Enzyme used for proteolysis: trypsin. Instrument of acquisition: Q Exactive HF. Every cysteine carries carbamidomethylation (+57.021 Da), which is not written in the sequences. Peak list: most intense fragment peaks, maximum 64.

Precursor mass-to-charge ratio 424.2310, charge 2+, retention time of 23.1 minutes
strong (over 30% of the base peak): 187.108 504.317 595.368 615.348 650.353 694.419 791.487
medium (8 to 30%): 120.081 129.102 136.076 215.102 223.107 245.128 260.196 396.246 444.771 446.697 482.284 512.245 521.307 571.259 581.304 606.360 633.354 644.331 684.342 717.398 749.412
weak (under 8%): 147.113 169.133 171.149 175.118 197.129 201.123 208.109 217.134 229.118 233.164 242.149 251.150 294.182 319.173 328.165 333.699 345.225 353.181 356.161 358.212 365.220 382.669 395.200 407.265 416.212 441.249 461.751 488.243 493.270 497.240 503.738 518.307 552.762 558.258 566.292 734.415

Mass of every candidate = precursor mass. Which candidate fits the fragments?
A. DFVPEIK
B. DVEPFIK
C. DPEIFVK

Best fit: B
Matched b and y ions: 2 for A, 6 for B and 1 for C.

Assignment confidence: 95%
Peak identities: imm F 120.08, y1-18 129.10, y1 147.11, a2 187.11, b2 215.10, y2 260.20, internal PFI 358.21, y3 407.27, y4 504.32, y5-18 615.35, y5 633.35
Another precursor seems to contribute: SYQPPVIHLGR, charge 3, m/z 422.90; its peaks: y1 175.12, y3 345.23, y4 482.28, y5 595.37, y7 791.49